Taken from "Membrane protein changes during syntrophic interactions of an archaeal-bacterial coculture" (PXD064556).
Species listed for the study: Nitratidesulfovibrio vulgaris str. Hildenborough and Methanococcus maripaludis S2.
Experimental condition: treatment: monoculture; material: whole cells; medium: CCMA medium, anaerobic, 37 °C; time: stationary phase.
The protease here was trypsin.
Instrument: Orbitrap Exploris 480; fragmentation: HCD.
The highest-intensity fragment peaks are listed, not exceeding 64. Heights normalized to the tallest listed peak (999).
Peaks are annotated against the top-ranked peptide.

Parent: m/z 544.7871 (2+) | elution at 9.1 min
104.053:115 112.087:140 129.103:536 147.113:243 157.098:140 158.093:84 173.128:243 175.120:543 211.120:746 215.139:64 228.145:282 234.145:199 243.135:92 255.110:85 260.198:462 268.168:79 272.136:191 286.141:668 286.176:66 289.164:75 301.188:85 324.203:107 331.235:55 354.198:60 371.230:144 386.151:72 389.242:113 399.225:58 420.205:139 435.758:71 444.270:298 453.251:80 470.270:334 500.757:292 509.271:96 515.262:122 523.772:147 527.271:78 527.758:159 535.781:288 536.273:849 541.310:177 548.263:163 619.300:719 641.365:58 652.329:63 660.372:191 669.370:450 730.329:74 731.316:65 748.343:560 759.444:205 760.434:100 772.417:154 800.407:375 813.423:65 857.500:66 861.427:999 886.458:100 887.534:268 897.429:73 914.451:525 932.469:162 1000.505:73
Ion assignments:
Imm-M: 104.05
Imm-R-NH3: 112.09
y1-NH3: 158.09
y1: 175.12
b2-NH3: 211.12
internal IE-CO: 215.14
b2: 228.15
internal IE: 243.14
y2-NH3: 272.14
y2: 289.16
b3-NH3: 324.20
y3: 420.21
b4-NH3: 453.25
b4: 470.27
y8-NH3^2+: 500.76
y8^2+: 509.27
prec-H2O^2+: 535.78
prec-NH3^2+: 536.27
b5: 541.31
y4: 548.26
y5: 619.30
b6: 669.37
y6-H2O: 730.33
y6-NH3: 731.32
y6: 748.34
a7: 772.42
b7: 800.41
y7: 861.43
a8: 886.46
b8-NH3: 897.43
b8: 914.45
y8-NH3: 1000.51
Sequence: ARIEAQMNR
Est. probability: 0.50
Next best: ARLEAQMNR (0.50)
Observed mass: 1087.560 Da